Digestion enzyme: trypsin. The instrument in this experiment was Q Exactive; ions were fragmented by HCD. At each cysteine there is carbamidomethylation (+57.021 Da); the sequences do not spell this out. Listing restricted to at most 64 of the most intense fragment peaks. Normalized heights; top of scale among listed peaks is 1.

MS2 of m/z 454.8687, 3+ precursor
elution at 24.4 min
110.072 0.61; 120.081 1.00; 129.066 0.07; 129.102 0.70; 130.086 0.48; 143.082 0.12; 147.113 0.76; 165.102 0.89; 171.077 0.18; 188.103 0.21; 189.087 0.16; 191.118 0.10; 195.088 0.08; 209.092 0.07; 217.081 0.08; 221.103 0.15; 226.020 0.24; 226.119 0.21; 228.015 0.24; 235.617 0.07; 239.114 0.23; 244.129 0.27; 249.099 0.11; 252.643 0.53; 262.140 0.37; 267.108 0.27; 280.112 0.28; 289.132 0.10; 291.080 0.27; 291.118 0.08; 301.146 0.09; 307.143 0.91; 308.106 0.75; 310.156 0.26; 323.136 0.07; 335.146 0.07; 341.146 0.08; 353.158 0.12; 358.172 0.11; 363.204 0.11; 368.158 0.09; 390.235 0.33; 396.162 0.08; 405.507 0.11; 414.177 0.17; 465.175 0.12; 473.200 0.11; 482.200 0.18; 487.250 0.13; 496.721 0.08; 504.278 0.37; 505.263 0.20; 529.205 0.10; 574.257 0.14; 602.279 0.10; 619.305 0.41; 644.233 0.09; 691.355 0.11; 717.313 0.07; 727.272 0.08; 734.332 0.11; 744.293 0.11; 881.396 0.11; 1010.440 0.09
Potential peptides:
#1 NTHEFDN[Deamidated]NKDK (60%)
#2 NTHEFDNN[Deamidated]KDK (35%)
Peak assignments under the best match:
y1 +K: 147.113
y2 +D: 262.140
y3 +K: 390.235
y4 +N: 504.278
y4^2+: 252.643
y5 +N[Deamidated]: 619.305
y5^2+: 310.156
y6 +D: 734.332
y7 +F: 881.396
y8 +E: 1010.440
y9^2+ +H: 574.257
b3 +NTH: 353.158
b4 +E: 482.200
b6 +FD: 744.293
y1-H2O: 129.102
y1-NH3: 130.086
y2-H2O: 244.129
y4-NH3: 487.250
y5-NH3: 602.279
y8-H2O^2+: 496.721
b3-H2O: 335.146
b4-NH3: 465.175
b6-NH3: 727.272
a2: 188.103
int(TH-H2O): 221.103
int(TH): 239.114
int(HE-H2O): 249.099
int(HE): 267.108
int(N[Deamidated]NK): 358.172
int(THE): 368.158
int(HEF): 414.177
int(DN[Deamidated]NK): 473.200
int(HEFD): 529.205
Imm-H: 110.072
Imm-F: 120.081